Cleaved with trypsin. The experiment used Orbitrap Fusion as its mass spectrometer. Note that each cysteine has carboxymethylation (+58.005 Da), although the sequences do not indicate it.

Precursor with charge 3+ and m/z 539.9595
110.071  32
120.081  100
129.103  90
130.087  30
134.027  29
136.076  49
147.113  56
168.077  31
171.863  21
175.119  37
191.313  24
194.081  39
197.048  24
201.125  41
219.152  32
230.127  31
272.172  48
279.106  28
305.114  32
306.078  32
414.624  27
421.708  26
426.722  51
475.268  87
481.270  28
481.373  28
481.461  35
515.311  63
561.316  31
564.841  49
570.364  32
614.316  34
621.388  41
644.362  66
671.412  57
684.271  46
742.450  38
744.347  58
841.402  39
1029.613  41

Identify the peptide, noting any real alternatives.
1. CGSALVSSLATGLKPR (prob. 0.99)

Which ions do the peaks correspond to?
mz,ion
175.119,y1
272.172,y2
570.364,y5
671.412,y6
742.450,y7
1029.613,y10
515.311,y10^2+
564.841,y11^2+
621.388,y12^2+
306.078,b3
134.027,a1

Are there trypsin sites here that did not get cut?
No.

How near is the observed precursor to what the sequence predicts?
Since the calculated m/z is 539.9591, the error works out to +0.7 ppm.

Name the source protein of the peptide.
CWF19-like protein 1 (CWF19L1, Q69YN2), residues 176 to 191.